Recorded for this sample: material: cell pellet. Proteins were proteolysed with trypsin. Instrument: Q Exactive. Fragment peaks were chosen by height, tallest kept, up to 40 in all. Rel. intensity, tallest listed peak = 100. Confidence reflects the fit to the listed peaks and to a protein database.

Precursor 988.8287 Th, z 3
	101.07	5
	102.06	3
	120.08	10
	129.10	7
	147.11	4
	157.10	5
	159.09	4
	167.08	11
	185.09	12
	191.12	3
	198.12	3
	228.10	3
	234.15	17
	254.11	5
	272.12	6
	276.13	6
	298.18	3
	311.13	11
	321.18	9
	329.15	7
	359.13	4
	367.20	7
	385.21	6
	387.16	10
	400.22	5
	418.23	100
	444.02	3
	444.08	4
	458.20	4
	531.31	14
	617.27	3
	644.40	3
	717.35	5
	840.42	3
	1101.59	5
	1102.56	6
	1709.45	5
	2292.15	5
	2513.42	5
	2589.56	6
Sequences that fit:
#1 EAQFQLGSGWDIPSISFADDGVIIPSSK: 90%
Mods: none
Elemental formula: C134H202N32O44
Calculated monoisotopic mass: 2963.4553 Da
Precursor mass error: +3.0 ppm
Backbone bonds with an ion: 8 of 27
Neutral mass: 2963.464 Da
Stretches of unproven order: E1-Q3, F4-F17, A18-V22
Assignments:
ion	m/z
y_1	147.11
y_2	234.15
y_3	321.18
y_4	418.23
y_5	531.31
y_6	644.40
y_11	1101.59
b_3	329.15
y_1-H2O	129.10
y_4-H2O	400.22
b_3-H2O	311.13
b_4-H2O	458.20
a_1	102.06
internal-GV	157.10
internal-PS-H2O	167.08
internal-PS	185.09
internal-DGV	272.12
internal-QF	276.13
internal-IPS	298.18
internal-GWD	359.13
internal-PSIS	385.21
imm. Q	101.07
imm. F	120.08
imm. W	159.09